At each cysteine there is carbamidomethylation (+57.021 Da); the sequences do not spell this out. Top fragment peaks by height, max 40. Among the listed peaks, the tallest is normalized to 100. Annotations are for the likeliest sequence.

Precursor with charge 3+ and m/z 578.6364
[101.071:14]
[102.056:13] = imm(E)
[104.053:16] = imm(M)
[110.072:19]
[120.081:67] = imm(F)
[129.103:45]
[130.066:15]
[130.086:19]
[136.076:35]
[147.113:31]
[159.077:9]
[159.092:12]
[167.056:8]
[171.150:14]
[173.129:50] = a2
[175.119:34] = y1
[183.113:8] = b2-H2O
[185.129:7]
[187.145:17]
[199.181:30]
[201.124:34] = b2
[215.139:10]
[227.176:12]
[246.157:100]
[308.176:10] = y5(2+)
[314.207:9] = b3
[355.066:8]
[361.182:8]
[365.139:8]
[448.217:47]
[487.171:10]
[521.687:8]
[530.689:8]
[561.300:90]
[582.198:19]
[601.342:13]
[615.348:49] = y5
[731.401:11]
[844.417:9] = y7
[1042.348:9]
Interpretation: TVLFMNLANDPTIER
Posterior probability: 90%
Mods: none
Chemical formula: C76H124N20O24S
Mass error: +3.2 ppm
Matched intensity: 32%
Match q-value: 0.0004
Protein: Vacuolar proton pump subunit B (Tb11.01.3560, Q383B1)
Location: 241-255
Organism: Trypanosoma brucei
Precursor neutral mass: 1732.887 Da

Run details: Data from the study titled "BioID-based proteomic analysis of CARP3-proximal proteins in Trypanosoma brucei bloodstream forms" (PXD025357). Sampled organism(s): Trypanosoma brucei. Recorded for this sample: material: cells; time: bloodstream form. Digestion: trypsin. Source instrument: Q Exactive. Multiply charged fragments may be listed at their singly charged m/z, since the data were charge-deconvoluted.